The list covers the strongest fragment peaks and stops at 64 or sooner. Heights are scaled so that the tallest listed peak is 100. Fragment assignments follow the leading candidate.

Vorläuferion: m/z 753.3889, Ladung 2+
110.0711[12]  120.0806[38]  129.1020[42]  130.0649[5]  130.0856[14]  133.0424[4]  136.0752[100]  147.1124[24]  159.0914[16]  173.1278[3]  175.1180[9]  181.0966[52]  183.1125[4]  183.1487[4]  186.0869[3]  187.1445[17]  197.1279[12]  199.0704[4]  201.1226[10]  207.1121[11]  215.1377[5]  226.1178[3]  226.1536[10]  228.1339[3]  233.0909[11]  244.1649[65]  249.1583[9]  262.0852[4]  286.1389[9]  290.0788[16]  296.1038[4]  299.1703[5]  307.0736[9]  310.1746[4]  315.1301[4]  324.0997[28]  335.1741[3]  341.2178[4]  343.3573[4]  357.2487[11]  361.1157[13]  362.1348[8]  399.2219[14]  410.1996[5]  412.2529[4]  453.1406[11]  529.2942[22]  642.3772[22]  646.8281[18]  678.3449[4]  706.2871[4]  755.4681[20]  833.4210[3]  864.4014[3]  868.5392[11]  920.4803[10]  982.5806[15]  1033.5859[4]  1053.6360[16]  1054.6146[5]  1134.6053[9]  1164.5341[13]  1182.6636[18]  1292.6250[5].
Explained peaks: y1 147.11, y2 244.16, y3 357.25, y5 529.29, y6 642.38, y7 755.47, y8 868.54, y9 982.58, y10 1053.64, y11 1182.66, b2 324.10, b3 453.14, b7 864.40, y1-H2O 129.10, y1-NH3 130.09, y2-H2O 226.15, a2 296.10, int(AN) 186.09, int(NL) 228.13, int(C(cam)E-CO) 262.09, int(LGD) 286.14, int(C(cam)E) 290.08, int(ANL) 299.17, int(EAN) 315.13, int(NLL) 341.22, int(C(cam)EA) 361.12, int(LLGD) 399.22, int(ANLL) 412.25, imm. C(cam) 133.04, imm. Y 136.08
Sequences that fit:
- YC(cam)EANLLLGDIPK (firm, 99%)
Chemical formula: C67H108N16O21S
Error: +2.4 ppm
Bonds covered: 10 of 12
From protein: pyruvate carboxylase (MEDL_25754, A0A8S3RTJ0)

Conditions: The sample material stems from Mytilus edulis. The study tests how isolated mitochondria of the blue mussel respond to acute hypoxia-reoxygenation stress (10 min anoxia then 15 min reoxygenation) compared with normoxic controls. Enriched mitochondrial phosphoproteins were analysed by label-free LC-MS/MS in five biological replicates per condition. Digestive gland mitochondria; Pro-Q Diamond phosphoprotein enrichment; short SDS-PAGE, in-gel reduction, alkylation, trypsin digestion, StageTip cleanup; nano-LC reversed phase ESI-MS/MS on Q Exactive Plus, label-free. The sample: material: digestive gland mitochondria; extract: phosphoprotein enrichment; treatment: hypoxia-reoxygenation (10 min anoxia, 15 min reoxygenation). The enzyme used for digestion was trypsin.